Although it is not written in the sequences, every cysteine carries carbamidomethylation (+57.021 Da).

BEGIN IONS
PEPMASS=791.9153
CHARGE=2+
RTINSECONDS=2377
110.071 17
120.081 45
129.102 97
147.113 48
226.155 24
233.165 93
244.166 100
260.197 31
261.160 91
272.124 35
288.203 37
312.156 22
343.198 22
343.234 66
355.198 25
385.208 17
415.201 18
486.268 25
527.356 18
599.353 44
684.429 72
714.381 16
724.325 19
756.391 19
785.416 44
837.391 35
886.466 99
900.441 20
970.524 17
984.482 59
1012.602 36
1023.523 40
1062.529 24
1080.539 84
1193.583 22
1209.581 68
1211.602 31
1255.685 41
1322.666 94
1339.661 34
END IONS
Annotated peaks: y1 +K at 147.113, y2 +P at 244.166, y4 +NQ at 486.268, y5 +I at 599.353, y6 +D at 714.381, y7 +A at 785.416, y8 +T at 886.466, y9 +H at 1023.523, y10 +G at 1080.539, y11 +E at 1209.581, y12 +I at 1322.666, b2 +FL at 261.160, b9 at 984.482, b11 +IN at 1211.602, b12 +Q at 1339.661, y1-H2O at 129.102, y2-H2O at 226.155, y3-NH3 at 355.198, y10-H2O at 1062.529, b11-H2O at 1193.583, a2 at 233.165, imm H at 110.071, imm F at 120.081
Assignment: FLIEGHTADINQPK (almost certain, 99%)
Mass error: +0.6 ppm; Intensity explained: 70%; Bonds covered: 12 of 13; Precursor neutral mass: 1581.816 Da; Order not shown by the fragments: F1-L2
Likely also present: AEKNESLQPDVILK, 2+, precursor 792.44. Ions: y2 at 260.197, y6 at 684.429, b8 at 900.441, y9 at 1012.602, y11 at 1255.685

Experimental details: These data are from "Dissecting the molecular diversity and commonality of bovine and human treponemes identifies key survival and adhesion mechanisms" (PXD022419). Recorded for this sample: organism: Treponema phagedenis; material: cell pellet. enzyme=trypsin. Note that the instrument was Q Exactive.